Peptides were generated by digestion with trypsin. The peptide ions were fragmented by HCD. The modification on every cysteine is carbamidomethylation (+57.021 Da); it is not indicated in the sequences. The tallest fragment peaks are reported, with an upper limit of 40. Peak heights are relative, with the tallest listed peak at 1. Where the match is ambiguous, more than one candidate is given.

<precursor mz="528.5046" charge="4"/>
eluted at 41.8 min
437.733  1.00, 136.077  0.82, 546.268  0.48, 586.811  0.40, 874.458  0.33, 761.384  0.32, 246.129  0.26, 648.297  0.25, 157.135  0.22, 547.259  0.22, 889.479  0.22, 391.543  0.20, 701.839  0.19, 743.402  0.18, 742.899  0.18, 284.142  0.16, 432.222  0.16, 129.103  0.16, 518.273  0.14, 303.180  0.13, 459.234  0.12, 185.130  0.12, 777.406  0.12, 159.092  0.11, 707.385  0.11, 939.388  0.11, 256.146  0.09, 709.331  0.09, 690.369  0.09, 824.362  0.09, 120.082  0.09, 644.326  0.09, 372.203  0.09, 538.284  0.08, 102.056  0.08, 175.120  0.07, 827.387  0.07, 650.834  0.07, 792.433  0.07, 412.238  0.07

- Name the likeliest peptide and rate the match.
  RQSSSYDDPWKITDEQR
Probability correct: 0.99
Alternative assignments: n/a

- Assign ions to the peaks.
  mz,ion
136.077,imm Y
546.268,b5
586.811,y9²⁺
761.384,y6
648.297,y5
889.479,y7
391.543,y9³⁺
701.839,y11²⁺
284.142,int(PW)
432.222,y3
518.273,a5
303.180,y2
459.234,b4
159.092,imm W
939.388,b8
256.146,int(PW-CO)
709.331,b6
824.362,b7
644.326,y10²⁺
372.203,b3
538.284,y8²⁺
102.056,imm E
175.120,y1
412.238,int(PWK)